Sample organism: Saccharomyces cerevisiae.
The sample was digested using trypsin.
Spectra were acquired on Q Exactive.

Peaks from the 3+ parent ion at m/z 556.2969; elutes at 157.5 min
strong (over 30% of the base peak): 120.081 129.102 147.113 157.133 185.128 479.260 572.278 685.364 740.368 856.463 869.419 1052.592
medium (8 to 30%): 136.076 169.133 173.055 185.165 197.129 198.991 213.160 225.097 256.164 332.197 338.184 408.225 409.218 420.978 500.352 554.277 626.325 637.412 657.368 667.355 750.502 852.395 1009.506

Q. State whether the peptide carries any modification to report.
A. No, there is none to report.

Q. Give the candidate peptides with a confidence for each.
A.
* HSLAYLLENFANFK, probability 90%

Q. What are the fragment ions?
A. 120.081 is immonium F | 129.102 is y1-18 | 136.076 is immonium Y | 147.113 is y1 | 157.133 is internal LA-28 | 185.128 is internal LA | 225.097 is b2 | 338.184 is b3 | 408.225 is y3 | 409.218 is b4 | 479.260 is y4 | 554.277 is b5-18 | 572.278 is b5 | 626.325 is y5 | 657.368 is a6 | 667.355 is b6-18 | 685.364 is b6 | 740.368 is y6 | 852.395 is y7-17 | 869.419 is y7

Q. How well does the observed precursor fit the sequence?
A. The calculated m/z equals 556.2911; accordingly, the error equals +10.4 ppm.

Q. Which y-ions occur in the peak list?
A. y1, y3, y4, y5, y6 and y7.